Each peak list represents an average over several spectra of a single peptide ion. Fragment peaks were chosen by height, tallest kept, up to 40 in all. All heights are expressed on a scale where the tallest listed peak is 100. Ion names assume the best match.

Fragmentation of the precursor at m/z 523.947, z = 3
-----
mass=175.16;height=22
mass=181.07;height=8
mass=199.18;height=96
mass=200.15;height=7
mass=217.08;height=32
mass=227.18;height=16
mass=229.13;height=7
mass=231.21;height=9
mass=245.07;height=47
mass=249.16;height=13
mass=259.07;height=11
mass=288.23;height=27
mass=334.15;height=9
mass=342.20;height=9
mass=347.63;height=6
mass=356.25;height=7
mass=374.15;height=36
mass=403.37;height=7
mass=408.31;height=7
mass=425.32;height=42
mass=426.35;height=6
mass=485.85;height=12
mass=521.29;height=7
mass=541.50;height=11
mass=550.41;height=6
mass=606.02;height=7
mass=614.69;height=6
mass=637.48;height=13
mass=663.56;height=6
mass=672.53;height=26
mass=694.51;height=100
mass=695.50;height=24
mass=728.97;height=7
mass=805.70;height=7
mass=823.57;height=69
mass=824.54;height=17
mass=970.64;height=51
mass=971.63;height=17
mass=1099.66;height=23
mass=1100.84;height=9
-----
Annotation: {"175.16": "y1", "288.23": "y2", "425.32": "y3", "637.48": "y5", "694.51": "y6", "347.63": "y6 2+", "823.57": "y7", "970.64": "y8", "485.85": "y8 2+", "1099.66": "y9", "550.41": "y9 2+", "672.53": "y11 2+", "728.97": "y12 2+", "227.18": "b2", "342.20": "b3", "374.15": "b6 2+", "408.31": "y3-NH3", "403.37": "y7-H2O 2+", "541.50": "y9-H2O 2+", "606.02": "y10-H2O 2+", "663.56": "y11-H2O 2+", "199.18": "a2", "426.35": "y3 M+1", "695.50": "y6 M+1", "824.54": "y7 M+1", "971.63": "y8 M+1", "1100.84": "y9 M+1"}
What it could be:
1) LIDEEFEGIVHLR, probability 99%
Elemental formula: C71H112N18O22
Theoretical neutral mass: 1568.8199 Da
Explained intensity: 80%
Residues whose order the peaks leave open: I9-V10

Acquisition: The sample derives from Zea mays. Peptides were fragmented with HCD. Fragment m/z values are accurate only to about 0.5.